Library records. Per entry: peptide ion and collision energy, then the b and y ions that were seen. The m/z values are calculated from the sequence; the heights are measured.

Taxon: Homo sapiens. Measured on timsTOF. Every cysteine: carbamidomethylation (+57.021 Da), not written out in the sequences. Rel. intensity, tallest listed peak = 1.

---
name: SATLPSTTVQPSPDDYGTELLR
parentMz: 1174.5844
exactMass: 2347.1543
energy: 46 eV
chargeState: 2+
masses: [530.3297,557.2930,858.4567,986.5153,1178.5688,1362.6536,1490.7122,1589.7806]
heights: [0.65,0.73,0.40,1.00,0.56,0.67,0.99,0.49]
ann: ["y4+","b6+","b9+","b10+","y10+","y12+","y13+","y14+"]

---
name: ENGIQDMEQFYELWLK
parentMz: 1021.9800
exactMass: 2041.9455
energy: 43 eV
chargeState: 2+
masses: [260.1969,301.1143,414.1983,446.2762,542.2569,559.3602,657.2839,688.4028,788.3243,851.4662,917.3669,998.5346,1126.5931,1255.6357,1501.7031]
heights: [0.50,0.40,0.60,0.42,0.28,0.26,0.40,0.54,0.58,1.00,0.53,0.45,0.34,0.48,0.24]
ann: ["y2+","b3+","b4+","y3+","b5+","y4+","b6+","y5+","b7+","y6+","b8+","y7+","y8+","y9+","y11+"]

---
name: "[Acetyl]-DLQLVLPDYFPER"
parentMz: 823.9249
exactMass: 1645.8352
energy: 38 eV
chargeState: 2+
masses: [271.1288,399.1874,401.2143,512.2715,548.2827,611.3399,711.3461,724.4240,821.4767,826.3730,923.4258,1036.5098,1099.5670,1135.5782,1248.6624,1376.7208]
heights: [0.30,0.83,0.34,0.96,0.39,1.00,0.17,0.55,0.19,0.10,0.99,0.50,0.07,0.25,0.29,0.08]
ann: ["b2+","b3+","y3+","b4+","y4+","b5+","y5+","b6+","b7+","y6+","y7+","y8+","b9+","y9+","y10+","y11+"]

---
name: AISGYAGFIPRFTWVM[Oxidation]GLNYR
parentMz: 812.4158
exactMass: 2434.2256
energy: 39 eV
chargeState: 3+
masses: [283.1583,452.2252,492.2453,527.7606,565.3093,578.2844,691.3668,907.4584,908.4718,1054.5139,1082.5435,1126.0594,1155.5615]
heights: [0.74,0.21,0.56,0.88,0.47,0.31,0.44,1.00,0.56,0.51,0.22,0.28,0.67]
ann: ["y4++","y3+","b5+","y8++","y4+","y9++","b13++","b16++","y14++","y8+","y18++","y19++","y9+"]

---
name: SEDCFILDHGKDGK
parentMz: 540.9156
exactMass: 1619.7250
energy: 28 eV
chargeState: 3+
masses: [319.1612,321.1719,332.1088,378.6854,435.2274,447.2562,491.7694,492.1395,504.2776,565.3036,639.2079,641.3365,645.3190,702.8325,756.3635,767.3538,869.4476,982.5316,1129.6000,1289.6307]
heights: [0.15,0.17,0.25,0.35,0.53,0.12,0.24,0.08,0.18,0.46,0.14,0.06,0.66,1.00,0.25,0.26,0.34,0.12,0.19,0.08]
ann: ["y3+","y6++","b3+","y7++","y8++","y4+","y9++","b4+","y5+","y10++","b5+","y6+","y11++","y12++","y7+","y13++","y8+","y9+","y10+","y11+"]

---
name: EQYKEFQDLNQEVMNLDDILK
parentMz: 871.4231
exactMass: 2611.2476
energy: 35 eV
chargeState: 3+
masses: [421.1718,530.7890,534.7353,549.2667,603.3348,678.3093,712.3281,776.8494,830.4166,830.4618,953.4363,961.5023,1060.5707,1096.5488,1178.0804,1189.6133,1233.5782,1317.6719]
heights: [0.21,0.49,0.75,0.20,0.45,0.26,0.39,0.68,1.00,0.32,0.26,0.20,0.34,0.50,0.34,0.35,0.52,0.30]
ann: ["b3+","y9++","b8++","b4+","y5+","b5+","b11++","b12++","y14++","y7+","b7+","y8+","y9+","y18++","y19++","y10+","b20++","y11+"]

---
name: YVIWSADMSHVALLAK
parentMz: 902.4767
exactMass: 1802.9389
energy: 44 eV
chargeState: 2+
masses: [218.1499,263.1390,331.2340,376.2231,444.3181,515.3552,562.3024,614.4236,649.3344,720.3715,751.4825,835.3985,838.5145,966.4390,969.5550,1084.5819,1155.6190,1242.6511,1289.5983,1360.6354,1428.7303,1473.7195,1541.8145,1586.8036]
heights: [0.80,0.89,1.00,0.35,0.56,0.51,0.70,0.48,0.47,0.33,0.36,0.29,0.60,0.41,0.25,0.44,0.87,0.66,0.60,0.49,0.36,0.18,0.34,0.36]
ann: ["y2+","b2+","y3+","b3+","y4+","y5+","b4+","y6+","b5+","b6+","y7+","b7+","y8+","b8+","y9+","y10+","y11+","y12+","b11+","b12+","y13+","b13+","y14+","b14+"]

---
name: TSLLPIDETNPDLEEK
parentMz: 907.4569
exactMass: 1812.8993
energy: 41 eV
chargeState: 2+
masses: [276.1554,302.1711,415.2551,730.3618,844.4047,869.4615,945.4524,970.5092,1074.4950,1181.6049,1302.6060,1399.6587,1538.7584,1625.8269]
heights: [0.65,1.00,0.40,0.64,0.43,0.36,0.64,0.27,0.64,0.36,0.47,0.65,0.63,0.53]
ann: ["y2+","b3+","b4+","y6+","y7+","b8+","y8+","b9+","y9+","b11+","y11+","y12+","b14+","y14+"]